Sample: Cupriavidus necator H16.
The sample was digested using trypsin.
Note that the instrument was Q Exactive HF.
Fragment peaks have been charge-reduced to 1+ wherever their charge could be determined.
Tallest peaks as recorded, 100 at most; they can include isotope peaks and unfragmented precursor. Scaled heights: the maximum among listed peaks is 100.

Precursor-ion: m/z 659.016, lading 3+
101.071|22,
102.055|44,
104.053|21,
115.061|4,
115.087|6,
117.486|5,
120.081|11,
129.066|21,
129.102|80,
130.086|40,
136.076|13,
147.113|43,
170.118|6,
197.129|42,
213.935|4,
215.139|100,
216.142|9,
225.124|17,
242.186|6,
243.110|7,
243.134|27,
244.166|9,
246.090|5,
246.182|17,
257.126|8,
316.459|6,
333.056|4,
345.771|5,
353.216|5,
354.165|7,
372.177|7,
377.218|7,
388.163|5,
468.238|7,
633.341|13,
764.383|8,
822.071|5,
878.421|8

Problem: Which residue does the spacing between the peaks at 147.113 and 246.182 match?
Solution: The two peaks differ by 99.069; this matches valine (V), residue mass 99.068.

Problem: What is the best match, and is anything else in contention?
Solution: EIELKDKLQNMGAQMVK (confidence 0.99)

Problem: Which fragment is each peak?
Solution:
147.113	y1 +K
246.182	y2 +V
377.218	y3 +M
633.341	y6 +GAQ
764.383	y7 +M
878.421	y8 +N
243.134	b2 +EI
372.177	b3 +E
129.102	y1-18
130.086	y1-17
225.124	b2-18
354.165	b3-18
102.055	a1
215.139	a2
129.066	internal GA
242.186	internal LK
243.110	internal QN
246.090	internal NM
257.126	internal GAQ
388.163	internal MGAQ
101.071	Q immonium
104.053	M immonium
216.142	a2 M+1

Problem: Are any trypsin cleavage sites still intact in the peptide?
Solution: 2 skipped, after K5 and K7.